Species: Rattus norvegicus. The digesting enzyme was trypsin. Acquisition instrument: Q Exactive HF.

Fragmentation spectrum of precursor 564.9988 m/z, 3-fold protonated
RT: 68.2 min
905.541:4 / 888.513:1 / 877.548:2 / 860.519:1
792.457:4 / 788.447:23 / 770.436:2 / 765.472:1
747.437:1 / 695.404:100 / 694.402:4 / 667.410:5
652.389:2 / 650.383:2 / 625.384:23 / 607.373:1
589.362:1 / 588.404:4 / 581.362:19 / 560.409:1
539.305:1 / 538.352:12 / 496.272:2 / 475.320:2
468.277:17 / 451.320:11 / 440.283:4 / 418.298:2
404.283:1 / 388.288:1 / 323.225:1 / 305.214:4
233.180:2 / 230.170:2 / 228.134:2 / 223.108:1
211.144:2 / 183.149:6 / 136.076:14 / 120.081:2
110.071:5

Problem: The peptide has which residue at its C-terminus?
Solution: Lysine, K.

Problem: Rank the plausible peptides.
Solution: [TMTpro]-YLNPLYSSK[TMTpro]
How sure: almost certain

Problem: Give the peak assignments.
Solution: 136.076 is imm. Y | 183.149 is int PL-CO | 211.144 is int PL | 228.134 is int LN | 305.214 is intact tag | 440.283 is a1 | 451.320 is y1 | 468.277 is b1 | 538.352 is y2 | 581.362 is b2 | 607.373 is y3-H2O | 625.384 is y3 | 667.410 is a3 | 695.404 is b3 | 770.436 is y4-H2O | 788.447 is y4 | 792.457 is b4 | 877.548 is a5 | 888.513 is b5-NH3 | 905.541 is b5
Another precursor seems to contribute: [TMTpro]-LGLPNQLLINHR/3 at m/z 564.68, with 475.320 is b2 | 539.305 is y4 | 588.404 is b3 | 652.389 is y5 | 765.472 is y6